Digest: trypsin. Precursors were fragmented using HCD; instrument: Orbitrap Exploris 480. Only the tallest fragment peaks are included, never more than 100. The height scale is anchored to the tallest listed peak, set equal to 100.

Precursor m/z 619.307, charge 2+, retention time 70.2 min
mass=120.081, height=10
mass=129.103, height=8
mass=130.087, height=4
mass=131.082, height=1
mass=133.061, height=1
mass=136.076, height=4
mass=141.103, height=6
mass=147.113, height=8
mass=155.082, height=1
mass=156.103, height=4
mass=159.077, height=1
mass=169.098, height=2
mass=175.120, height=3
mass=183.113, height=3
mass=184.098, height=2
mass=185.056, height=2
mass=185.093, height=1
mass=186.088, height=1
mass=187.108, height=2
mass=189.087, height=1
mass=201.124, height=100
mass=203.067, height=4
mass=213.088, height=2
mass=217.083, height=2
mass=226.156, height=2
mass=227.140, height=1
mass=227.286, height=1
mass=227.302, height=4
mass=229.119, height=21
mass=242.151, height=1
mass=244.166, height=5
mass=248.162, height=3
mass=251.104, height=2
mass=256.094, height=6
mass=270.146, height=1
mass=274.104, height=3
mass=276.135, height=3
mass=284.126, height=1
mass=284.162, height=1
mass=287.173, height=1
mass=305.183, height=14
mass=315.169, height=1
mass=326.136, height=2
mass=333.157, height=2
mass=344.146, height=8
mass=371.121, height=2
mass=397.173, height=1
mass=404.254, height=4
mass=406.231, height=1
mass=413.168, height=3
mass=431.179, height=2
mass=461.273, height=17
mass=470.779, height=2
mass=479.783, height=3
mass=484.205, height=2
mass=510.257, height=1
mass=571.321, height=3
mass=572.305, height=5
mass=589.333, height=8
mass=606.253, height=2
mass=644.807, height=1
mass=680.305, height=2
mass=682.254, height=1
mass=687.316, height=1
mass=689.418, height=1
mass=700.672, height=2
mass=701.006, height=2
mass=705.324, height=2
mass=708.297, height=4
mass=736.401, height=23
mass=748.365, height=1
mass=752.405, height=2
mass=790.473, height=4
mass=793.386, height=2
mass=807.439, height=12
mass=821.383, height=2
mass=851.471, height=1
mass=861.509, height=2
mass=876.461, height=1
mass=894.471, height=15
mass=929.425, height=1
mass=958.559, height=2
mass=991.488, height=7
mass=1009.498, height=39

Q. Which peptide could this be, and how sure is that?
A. DIDSAFQGVGTK, probability 0.99

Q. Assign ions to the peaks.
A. y1+ = 147.113, y2+ = 248.162, y3+ = 305.183, y4+ = 404.254, y5+ = 461.273, y6+ = 589.333, y7+ = 736.401, y8+ = 807.439, y9+ = 894.471, y10+ = 1009.498, b2+ = 229.119, b3+ = 344.146, b4+ = 431.179, y1-H2O+ = 129.103, y1-NH3+ = 130.087, y3-H2O+ = 287.173, y6-H2O+ = 571.321, y6-NH3+ = 572.305, y9-H2O+ = 876.461, y10-H2O+ = 991.488, b3-H2O+ = 326.136, b4-H2O+ = 413.168, b5-H2O+ = 484.205, a2+ = 201.124, int SA-CO = 131.082, int SA = 159.077, int DS-H2O = 185.056, int QG = 186.088, int DS = 203.067, int DSA-H2O = 256.094, int DSA = 274.104, int FQ = 276.135, int GVGT = 315.169, int FQG = 333.157, imm. F = 120.081

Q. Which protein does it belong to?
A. Villin-1 (VLN1, O81643), residues 7 to 18; it is shared, with other genes numbering 4.

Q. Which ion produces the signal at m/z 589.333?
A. Assignment for m/z 589.333: y6+, i.e. the last 6 residues (QGVGTK), charge 1+.

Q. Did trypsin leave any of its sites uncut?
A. No site was missed.